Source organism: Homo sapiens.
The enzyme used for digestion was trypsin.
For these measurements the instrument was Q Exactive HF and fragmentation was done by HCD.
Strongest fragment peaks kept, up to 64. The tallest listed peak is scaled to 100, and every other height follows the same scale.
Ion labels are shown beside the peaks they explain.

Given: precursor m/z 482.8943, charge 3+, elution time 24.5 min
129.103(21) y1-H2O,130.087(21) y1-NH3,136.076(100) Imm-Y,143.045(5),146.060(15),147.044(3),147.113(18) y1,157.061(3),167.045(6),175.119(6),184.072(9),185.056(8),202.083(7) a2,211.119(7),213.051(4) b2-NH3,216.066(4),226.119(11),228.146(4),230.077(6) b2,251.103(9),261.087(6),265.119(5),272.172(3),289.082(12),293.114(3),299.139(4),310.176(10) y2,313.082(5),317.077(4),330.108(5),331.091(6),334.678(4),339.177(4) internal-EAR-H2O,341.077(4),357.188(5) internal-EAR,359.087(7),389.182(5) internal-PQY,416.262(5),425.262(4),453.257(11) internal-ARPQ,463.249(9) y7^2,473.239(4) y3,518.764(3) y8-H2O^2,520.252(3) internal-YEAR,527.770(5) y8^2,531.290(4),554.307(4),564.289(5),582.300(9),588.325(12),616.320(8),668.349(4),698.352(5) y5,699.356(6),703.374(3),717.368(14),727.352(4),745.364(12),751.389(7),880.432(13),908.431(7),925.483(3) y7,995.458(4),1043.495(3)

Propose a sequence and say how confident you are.
NDYEARPQYYK
ID confidence: 99%

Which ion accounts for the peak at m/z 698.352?
The ion observed at m/z 698.352 is y5. It represents the last 5 residues (PQYYK), charge 1+.

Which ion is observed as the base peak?
Peak at m/z 136.076, assigned Imm-Y: the immonium ion of tyrosine.

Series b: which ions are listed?
b2.